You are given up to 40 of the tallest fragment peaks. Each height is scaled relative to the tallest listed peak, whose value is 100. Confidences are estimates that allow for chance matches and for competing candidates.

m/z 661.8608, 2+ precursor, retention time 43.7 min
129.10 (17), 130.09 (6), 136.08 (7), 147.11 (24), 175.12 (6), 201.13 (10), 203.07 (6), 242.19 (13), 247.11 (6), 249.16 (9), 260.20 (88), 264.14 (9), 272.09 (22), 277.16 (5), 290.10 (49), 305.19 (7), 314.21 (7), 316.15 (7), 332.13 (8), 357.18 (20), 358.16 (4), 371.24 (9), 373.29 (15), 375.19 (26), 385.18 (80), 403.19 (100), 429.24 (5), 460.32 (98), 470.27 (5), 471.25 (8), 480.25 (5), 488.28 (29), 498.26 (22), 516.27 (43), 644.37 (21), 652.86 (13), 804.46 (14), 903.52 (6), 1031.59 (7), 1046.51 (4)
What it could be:
1. QYGAVSADLIASK 90%
PTMs: none | Formula: C58H95N15O20 | Intensity explained: 14% | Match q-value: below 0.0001 | From protein: Dihydroorotase (pyrC, A0A9Q3XU63) | Location: 118-130 | Protein's organism: Leuconostoc gasicomitatum | Residues whose order the peaks leave open: Q1-Y2, G3-A4, S6-I10, A11-S12
Fragment ions: 147.11 (y1), 129.10 (y1-18), 804.46 (y8), 652.86 (precursor-18(2+)), 264.14 (a2), 332.13 (b3-17), 305.19 (y3), 1031.59 (y11), 136.08 (imm(Y)), 903.52 (y9), 130.09 (y1-17)

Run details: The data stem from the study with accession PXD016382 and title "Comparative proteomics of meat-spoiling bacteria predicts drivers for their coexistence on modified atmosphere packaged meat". The sample: material: bacterial cells; medium: meat simulation medium; time: exponential growth phase. Cleavage enzyme: trypsin. Precursors were fragmented using HCD; instrument: Q Exactive HF-X.